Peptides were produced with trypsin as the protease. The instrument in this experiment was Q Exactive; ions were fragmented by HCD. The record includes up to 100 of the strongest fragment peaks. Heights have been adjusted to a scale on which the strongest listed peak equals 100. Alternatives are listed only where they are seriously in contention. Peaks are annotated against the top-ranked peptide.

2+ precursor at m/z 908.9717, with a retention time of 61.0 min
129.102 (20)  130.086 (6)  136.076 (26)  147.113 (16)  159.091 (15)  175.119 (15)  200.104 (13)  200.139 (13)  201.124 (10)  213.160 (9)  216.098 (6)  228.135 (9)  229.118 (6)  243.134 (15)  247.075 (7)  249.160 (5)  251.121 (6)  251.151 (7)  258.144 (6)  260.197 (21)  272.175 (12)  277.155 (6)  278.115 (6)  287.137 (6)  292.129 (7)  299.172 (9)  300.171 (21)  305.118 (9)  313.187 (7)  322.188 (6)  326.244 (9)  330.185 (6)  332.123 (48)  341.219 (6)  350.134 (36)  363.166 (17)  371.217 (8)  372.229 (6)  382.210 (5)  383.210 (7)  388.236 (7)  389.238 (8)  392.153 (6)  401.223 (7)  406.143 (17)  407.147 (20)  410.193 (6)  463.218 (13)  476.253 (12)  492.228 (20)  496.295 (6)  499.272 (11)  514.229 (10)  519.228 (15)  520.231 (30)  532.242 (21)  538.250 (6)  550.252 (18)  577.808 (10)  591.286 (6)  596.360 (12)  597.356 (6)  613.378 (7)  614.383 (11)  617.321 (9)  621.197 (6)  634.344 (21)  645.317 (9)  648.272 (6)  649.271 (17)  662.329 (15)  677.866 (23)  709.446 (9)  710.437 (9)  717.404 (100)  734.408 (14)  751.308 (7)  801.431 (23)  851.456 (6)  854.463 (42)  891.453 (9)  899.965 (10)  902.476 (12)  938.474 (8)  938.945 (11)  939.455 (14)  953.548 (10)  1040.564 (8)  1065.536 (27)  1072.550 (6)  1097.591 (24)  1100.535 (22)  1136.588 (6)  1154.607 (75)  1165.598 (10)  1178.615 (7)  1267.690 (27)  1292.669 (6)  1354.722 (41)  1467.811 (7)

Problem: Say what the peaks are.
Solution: {"175.119": "y1 +R", "322.188": "y2 +F", "717.404": "y6", "854.463": "y7 +H", "1040.564": "y9 +SV", "1097.591": "y10 +G", "1154.607": "y11 +G", "577.808": "y11²⁺", "1267.690": "y12 +L", "634.344": "y12²⁺", "1354.722": "y13 +S", "677.866": "y13²⁺", "1467.811": "y14 +L", "734.408": "y14²⁺", "851.456": "y16²⁺ +SF", "350.134": "b3 +DSF", "463.218": "b4 +L", "550.252": "b5 +S", "1100.535": "b11", "1136.588": "y11-H2O", "332.123": "b3-H2O", "532.242": "b5-H2O", "1072.550": "a11", "899.965": "prec-H2O²⁺", "201.124": "int LS", "228.135": "int LGG", "258.144": "int SLG", "299.172": "int GQI"}

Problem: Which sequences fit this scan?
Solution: DSFLSLGGSVHPGQIFR
Est. probability: 0.99
Alternative assignments: -

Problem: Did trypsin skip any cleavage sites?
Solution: None were missed.

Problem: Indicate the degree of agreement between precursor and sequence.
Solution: Computed m/z 908.9707, giving +1.1 ppm error.

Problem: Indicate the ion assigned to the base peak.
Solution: The identity of the m/z 717.404 peak is y6: the last 6 residues (PGQIFR), charge 1+.